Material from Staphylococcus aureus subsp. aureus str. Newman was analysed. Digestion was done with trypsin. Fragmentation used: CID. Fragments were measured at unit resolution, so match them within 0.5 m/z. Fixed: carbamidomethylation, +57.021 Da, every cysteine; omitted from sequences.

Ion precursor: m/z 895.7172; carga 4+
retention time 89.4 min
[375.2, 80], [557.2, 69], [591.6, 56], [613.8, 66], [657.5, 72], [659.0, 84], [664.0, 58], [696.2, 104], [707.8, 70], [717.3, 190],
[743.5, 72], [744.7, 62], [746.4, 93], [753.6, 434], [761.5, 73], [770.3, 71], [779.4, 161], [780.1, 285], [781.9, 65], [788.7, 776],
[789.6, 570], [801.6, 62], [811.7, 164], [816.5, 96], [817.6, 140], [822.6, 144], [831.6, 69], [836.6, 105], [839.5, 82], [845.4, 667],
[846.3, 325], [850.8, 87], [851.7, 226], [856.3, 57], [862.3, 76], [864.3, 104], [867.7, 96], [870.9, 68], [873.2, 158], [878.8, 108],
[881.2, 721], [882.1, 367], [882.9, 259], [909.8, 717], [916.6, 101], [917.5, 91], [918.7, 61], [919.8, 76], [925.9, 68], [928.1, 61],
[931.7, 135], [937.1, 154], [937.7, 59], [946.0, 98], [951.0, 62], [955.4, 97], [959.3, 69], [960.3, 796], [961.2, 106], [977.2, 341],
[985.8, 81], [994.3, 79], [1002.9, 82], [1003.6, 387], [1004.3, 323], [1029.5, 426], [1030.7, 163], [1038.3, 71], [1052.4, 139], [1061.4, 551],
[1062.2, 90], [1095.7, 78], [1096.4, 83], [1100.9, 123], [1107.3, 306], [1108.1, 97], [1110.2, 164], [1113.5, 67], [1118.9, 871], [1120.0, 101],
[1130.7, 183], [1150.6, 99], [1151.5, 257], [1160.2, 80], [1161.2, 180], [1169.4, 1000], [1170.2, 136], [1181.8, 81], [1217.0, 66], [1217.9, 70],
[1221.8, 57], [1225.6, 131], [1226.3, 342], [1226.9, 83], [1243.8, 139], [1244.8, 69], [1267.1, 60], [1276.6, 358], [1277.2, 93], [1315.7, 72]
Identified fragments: 743.5 y6, 1181.8 y10, 591.6 y10++, 753.6 y13++ +NPI, 881.2 y16++ +AIA, 909.8 y17++ +G, 960.3 y18++ +T, 1003.6 y19++ +S, 1061.4 y20++ +D, 1118.9 y21++ +D, 746.4 y21+++, 1169.4 y22++ +T, 817.6 y23+++ +L, 1276.6 y24++ +T, 955.4 y27+++ +AQI, 1150.6 y32+++, 375.2 b3 +MKD, 717.3 b6 +TQL, 916.6 b8 +AQ, 1029.5 b9 +I, 1130.7 b10 +T, 1243.8 b11 +L, 831.6 b15++, 946.0 b18++ +TGA, 1002.9 b19++ +I, 1038.3 b20++ +A, 1113.5 b10-NH3, 937.1 b18-H2O++, 931.7 y26+++ or y8, 1225.6 y23++ or b11-H2O, 1030.7 b9 13C, 1244.8 b11 13C
Possible peptides:
* MKDTQLAQITLTDDSTGAIANPIHLSTAYKHPK (0.99)
Mods: none | Chemical formula: C156H255N43O51S | Calculated monoisotopic mass: 3578.8403 Da | Mass error: -0.2 ppm | Matched intensity: 46% | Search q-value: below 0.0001 | Taxon: Staphylococcus aureus | Observed mass: 3578.840 Da | Order not shown by the fragments: K2-D3, T4-L6, A7-Q8, N21-I23, H24-T27, A28-K33